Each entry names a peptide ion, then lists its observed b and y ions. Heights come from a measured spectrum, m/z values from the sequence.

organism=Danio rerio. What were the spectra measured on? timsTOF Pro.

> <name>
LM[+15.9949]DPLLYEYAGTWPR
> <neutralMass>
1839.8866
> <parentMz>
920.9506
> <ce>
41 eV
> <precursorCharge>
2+
 Product m/z       Height          Ion
     261.127           62           b2
     272.172           42           y2
     376.154          100           b3
     458.251           27           y3
     473.206           48           b4
     559.299           42           y4
     586.291           33           b5
     616.320           54           y5
     687.357           46           y6
     699.375           24           b6
     850.421           12           y7
     862.438           17           b7
     979.463           22           y8
     991.480           24           b8
    1142.526           24           y9
    1154.544           10           b9
    1255.611           28          y10
    1465.747           24          y12
    1580.774           20          y13
$$$$

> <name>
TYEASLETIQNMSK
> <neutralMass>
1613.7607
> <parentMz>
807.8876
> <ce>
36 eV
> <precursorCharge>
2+
 Product m/z       Height          Ion
     265.118           61           b2
     365.185           70           y3
     394.161           64           b3
     465.198           50           b4
     479.228           56           y4
     552.230           33           b5
     607.287           32           y5
     665.314          100           b6
     720.371           94           y6
     794.357           14           b7
     821.419           61           y7
     950.461           52           y8
    1008.488           39           b9
    1063.545           44           y9
    1136.547           44          b10
    1150.577           15          y10
    1221.614           17          y11
$$$$

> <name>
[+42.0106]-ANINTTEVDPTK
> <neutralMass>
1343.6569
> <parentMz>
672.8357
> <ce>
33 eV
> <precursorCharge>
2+
 Product m/z       Height          Ion
     228.098           13           b2
     248.160           11           y2
     341.182           42           b3
     345.213          100           y3
     455.225           22           b4
     460.240           47           y4
     556.273           20           b5
     559.309           25           y5
     688.351           31           y6
     789.399           46           y7
     890.447           19           y8
    1004.490           32           y9
    1117.573           14          y10
$$$$

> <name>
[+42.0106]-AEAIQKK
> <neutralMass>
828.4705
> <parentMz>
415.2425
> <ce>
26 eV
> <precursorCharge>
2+
 Product m/z       Height          Ion
     243.098           37           b2
     275.208           86           y2
     314.135           41           b3
     403.266           80           y3
     516.350           55           y4
     587.388          100           y5
     716.430           96           y6
$$$$

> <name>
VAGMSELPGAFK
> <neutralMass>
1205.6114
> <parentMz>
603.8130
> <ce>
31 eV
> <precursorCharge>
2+
 Product m/z       Height          Ion
     228.134           36           b3
     422.240           72           y4
     519.293          100           y5
     632.377           33           y6
     761.419           33           y7
     848.451           94           y8
     979.492           65           y9
    1036.513           28          y10
    1107.550           28          y11
$$$$

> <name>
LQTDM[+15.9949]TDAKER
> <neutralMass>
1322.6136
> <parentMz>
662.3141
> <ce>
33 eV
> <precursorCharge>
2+
 Product m/z       Height          Ion
     242.150           72           b2
     304.162           32           y2
     343.198           40           b3
     432.257           28           y3
     458.225           54           b4
     503.294           77           y4
     605.260           27           b5
     618.321          100           y5
     706.308           16           b6
     719.368           54           y6
     821.335           15           b7
     866.404           54           y7
     892.372           19           b8
     981.431            7           y8
    1082.478           17           y9
    1210.537           31          y10
$$$$

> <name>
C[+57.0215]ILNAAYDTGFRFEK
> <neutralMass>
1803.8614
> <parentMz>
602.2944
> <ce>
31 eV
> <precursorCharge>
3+
 Product m/z       Height          Ion
     387.206           63           b3
     423.224           14           y3
     579.325           31           y4
     581.780           77         y9^2
     617.299          100        y10^2
     709.839           74        y12^2
     766.381           86        y13^2
     783.415           14           y6
     884.462           68           y7
     999.489           62           y8
$$$$